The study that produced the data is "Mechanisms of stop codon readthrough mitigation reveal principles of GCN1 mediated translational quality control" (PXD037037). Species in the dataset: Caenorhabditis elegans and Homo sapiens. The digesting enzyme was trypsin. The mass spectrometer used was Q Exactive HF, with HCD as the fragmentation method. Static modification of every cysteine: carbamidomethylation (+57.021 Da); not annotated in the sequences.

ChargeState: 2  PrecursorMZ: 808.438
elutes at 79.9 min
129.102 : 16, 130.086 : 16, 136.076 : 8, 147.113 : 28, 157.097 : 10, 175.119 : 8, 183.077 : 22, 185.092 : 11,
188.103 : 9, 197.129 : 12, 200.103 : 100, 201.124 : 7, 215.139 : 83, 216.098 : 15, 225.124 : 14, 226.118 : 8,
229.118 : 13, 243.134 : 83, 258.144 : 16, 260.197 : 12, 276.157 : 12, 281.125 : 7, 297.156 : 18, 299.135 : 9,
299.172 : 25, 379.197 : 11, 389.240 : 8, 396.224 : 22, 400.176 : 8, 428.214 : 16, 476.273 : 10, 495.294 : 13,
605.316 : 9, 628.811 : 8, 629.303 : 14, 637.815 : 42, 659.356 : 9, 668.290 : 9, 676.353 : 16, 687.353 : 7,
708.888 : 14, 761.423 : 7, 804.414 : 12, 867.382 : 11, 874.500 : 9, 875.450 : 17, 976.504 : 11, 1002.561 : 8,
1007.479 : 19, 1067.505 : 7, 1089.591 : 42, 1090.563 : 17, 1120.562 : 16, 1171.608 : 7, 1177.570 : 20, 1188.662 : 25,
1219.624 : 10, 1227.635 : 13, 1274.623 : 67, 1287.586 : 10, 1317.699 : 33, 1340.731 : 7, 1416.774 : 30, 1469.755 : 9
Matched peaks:
y1 147.113
y2 276.157
y3 389.240
y5 605.316
y6 761.423
y7 874.500
y8 1002.561
y9 1089.591
y10 1188.662
y11 1317.699
y11^2 659.356
y12 1416.774
y12^2 708.888
b2 200.103
b3 299.172
b4 428.214
b11 1227.635
b12 1340.731
b13 1469.755
y1-H2O 129.102
y1-NH3 130.086
y2-H2O 258.144
b2-NH3 183.077
Proposed peptides:
- AQVEVSQIRSEIEK | 0.99
Modified residues: none
Calculated mass: 1614.8577 Da
Intensity explained: 40%
Backbone bonds with an ion: 11 of 13
Protein match: Myosin-4 (unc-54, P02566)
Species: Caenorhabditis elegans
Observed mass: 1614.861 Da
Likely also present: EIVPSNTAQAESEIK, charge 2, m/z 808.42; its peaks: b2 243.134, y2 260.197, y4 476.273, y6 676.353, y7 804.414, y8 875.450, y11 1177.570, y12 1274.623